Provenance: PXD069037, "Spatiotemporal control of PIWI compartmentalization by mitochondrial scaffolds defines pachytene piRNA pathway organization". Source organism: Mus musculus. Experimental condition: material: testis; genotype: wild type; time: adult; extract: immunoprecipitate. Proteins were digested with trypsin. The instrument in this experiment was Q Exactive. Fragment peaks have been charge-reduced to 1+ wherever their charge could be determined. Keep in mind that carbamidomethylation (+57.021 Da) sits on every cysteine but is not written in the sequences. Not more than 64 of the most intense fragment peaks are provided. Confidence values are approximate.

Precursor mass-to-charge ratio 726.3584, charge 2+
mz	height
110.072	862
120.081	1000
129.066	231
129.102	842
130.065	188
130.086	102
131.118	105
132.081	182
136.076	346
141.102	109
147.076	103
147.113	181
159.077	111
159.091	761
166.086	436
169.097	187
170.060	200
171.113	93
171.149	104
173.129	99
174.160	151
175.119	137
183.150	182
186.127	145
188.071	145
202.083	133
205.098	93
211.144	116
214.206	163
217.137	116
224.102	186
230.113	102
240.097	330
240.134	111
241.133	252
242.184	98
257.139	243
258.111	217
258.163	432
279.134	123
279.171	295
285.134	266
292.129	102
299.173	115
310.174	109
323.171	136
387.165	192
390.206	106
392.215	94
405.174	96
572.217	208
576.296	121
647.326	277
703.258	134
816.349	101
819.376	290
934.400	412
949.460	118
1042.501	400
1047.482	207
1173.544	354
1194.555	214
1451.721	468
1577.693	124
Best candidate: LKTQPTDEEMLF
Probability correct: 65%
Competing matches: none found
Matched peaks:
| m/z | ion |
|---|---|
| 120.081 | F immonium |
| 166.086 | y1 |
| 242.184 | b2 |
| 279.171 | y2 |
| 1042.501 | b9 |
| 1173.544 | b10 |